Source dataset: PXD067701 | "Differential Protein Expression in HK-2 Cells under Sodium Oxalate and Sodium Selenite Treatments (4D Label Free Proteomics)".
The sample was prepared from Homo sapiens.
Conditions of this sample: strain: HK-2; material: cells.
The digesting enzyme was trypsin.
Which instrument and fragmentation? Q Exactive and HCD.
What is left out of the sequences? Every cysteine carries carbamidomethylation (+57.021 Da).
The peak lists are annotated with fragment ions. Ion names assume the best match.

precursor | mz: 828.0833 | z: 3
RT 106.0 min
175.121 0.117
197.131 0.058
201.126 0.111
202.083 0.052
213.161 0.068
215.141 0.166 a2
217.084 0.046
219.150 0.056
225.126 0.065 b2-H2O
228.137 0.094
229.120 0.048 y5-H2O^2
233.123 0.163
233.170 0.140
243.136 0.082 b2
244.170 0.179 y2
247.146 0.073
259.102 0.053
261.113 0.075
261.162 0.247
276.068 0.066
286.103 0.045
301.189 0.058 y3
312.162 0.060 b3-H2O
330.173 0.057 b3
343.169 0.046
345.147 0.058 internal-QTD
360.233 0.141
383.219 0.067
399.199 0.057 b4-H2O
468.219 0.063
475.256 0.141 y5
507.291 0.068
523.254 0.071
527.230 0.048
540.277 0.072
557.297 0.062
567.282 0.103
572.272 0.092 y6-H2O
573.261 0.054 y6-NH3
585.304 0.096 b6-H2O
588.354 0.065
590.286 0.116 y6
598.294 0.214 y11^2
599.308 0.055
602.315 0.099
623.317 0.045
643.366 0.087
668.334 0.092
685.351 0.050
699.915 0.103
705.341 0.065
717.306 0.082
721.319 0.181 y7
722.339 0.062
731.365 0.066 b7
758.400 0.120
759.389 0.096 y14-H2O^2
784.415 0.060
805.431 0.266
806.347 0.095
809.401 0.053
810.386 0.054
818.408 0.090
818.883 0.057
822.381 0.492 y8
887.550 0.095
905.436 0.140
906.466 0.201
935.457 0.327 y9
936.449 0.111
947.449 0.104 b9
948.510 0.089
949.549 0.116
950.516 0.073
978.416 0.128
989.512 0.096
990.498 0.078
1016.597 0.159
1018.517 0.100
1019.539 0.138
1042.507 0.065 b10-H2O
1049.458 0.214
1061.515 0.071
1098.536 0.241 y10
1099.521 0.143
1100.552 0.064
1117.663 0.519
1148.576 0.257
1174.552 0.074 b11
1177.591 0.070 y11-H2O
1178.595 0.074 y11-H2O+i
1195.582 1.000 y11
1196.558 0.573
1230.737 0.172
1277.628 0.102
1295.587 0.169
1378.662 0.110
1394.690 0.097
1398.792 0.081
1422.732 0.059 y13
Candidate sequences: {"ELSSSVQTDINLPYLTMDSSGPK": "secure, 99%"}
Modified residues: none; Calculated monoisotopic mass: 2481.1945 Da; Mass error: +13.5 ppm; Intensity explained: 36%; Backbone bonds with an ion: 15 of 22; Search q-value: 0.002; Protein match: Stress-70 protein, mitochondrial (HSPA9, P38646); Protein positions: 318-340; Termini: one end was not made by the enzyme; Residues whose order the peaks leave open: E1-L2, S4-Q7, T8-D9, P22-K23